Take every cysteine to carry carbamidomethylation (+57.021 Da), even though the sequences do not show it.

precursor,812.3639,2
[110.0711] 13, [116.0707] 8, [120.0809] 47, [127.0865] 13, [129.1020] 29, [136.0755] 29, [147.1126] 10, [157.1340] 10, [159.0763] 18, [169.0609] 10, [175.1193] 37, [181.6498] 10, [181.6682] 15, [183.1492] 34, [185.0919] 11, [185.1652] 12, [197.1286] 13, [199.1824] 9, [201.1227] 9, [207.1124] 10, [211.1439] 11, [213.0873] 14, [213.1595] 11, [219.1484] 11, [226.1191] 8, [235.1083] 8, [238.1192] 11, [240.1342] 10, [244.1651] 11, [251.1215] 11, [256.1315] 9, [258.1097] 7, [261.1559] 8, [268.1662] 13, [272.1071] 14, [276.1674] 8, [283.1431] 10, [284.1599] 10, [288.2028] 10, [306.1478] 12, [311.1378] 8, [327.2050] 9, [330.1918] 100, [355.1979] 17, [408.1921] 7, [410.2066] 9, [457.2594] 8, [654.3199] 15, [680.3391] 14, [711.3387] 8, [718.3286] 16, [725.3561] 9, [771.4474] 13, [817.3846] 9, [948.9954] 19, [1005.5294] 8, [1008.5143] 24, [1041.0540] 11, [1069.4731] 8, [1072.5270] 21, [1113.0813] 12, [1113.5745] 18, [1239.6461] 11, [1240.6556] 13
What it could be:
1. GTMFDPSAVFYM[+15.9949]NK (0.99)
Mods: oxidation on M12 | Monoisotopic mass: 1622.7109 Da | Precursor mass error: +1.4 ppm | Matched intensity: 25% | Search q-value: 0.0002 | Measured neutral mass: 1622.713 Da
Annotation:
- y1, 147.11
- y2, 261.16
- y3, 408.19
- y5, 718.33
- y6, 817.38
- y9, 1072.53
- b2, 159.08
- y1-18, 129.10
- y9-64, 1008.51
- b3-18, 272.11
- imm F, 120.08
- imm Y, 136.08

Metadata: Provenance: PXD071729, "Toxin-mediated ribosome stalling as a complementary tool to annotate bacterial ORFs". Taxonomy: Mycobacterium tuberculosis H37Rv. Cultures induced with anhydrotetracycline 36 h, labelled with azidohomoalanine 12 h; newly synthesized proteins captured on alkyne click-chemistry resin, on-column trypsin digestion; label-free LC-MS/MS on Orbitrap Eclipse. The sample was digested using trypsin. Acquisition was done on Orbitrap Eclipse.